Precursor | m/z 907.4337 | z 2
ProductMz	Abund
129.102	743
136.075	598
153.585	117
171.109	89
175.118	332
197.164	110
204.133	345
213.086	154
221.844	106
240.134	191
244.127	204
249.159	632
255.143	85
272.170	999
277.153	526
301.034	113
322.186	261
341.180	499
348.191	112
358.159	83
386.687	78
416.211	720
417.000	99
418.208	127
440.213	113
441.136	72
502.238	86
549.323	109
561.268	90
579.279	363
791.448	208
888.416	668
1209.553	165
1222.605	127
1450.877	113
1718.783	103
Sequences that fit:
  YLAEKETWVDYPDKG 0.99
Calculated mass: 1812.8570 Da | Precursor neutral mass: 1812.853 Da | Order taken from the database: Y1-L2, E4-K5, E6-T7, W8-D10, P12-D13, K14-G15
Peak identities: 136.075 is Y immonium; 204.133 is y(2)+; 249.159 is a(2)+; 277.153 is b(2)+; 341.180 is internal PDK; 348.191 is b(3)+; 416.211 is y(4)+; 418.208 is b(7)++; 502.238 is b(8)-H2O++; 561.268 is y(5)-H2O+; 579.279 is y(5)+; 1209.553 is y(10)+

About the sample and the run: The sample was obtained from Nitrospira moscoviensis. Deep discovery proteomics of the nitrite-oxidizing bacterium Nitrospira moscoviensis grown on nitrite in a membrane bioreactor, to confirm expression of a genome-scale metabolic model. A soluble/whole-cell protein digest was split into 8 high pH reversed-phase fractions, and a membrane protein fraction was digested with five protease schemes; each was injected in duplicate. Conditions of this sample: run type: fraction series; strain: M-1; genome: NZ_CP011801.1; material: cells; medium: NOB mineral salts medium with nitrite; setting: membrane bioreactor, steady state; extract: soluble protein fraction, high pH reversed-phase fractionated; fraction: high pH fraction 3. Digestion of the proteins employed trypsin. Instrument of acquisition: Q Exactive.